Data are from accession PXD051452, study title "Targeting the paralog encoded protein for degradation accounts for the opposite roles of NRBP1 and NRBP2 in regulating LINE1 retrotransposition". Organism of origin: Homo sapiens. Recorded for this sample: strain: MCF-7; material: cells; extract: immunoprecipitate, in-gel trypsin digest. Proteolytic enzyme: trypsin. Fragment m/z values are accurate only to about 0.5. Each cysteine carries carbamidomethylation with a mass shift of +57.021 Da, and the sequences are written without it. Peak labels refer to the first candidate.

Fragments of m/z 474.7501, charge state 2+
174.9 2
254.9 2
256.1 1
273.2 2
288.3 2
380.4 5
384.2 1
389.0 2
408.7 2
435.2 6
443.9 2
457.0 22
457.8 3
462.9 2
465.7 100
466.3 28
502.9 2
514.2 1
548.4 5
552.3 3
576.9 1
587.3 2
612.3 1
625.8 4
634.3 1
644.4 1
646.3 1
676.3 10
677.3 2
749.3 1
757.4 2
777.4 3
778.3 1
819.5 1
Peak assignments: 174.9 [y1], 288.3 [y2], 435.2 [y3], 548.4 [y4], 676.3 [y5], 777.4 [y6], 273.2 [b3], 380.4 [y6-18^2+], 408.7 [y7-18^2+], 465.7 [parent-18^2+], 677.3 [y5 iso1], 778.3 [y6 iso1]
Top candidate: NGTQLM[+15.9949]IR
P(correct): 99%
Chemical formula: C38H69N13O13S
Backbone bonds with an ion: 6 of 7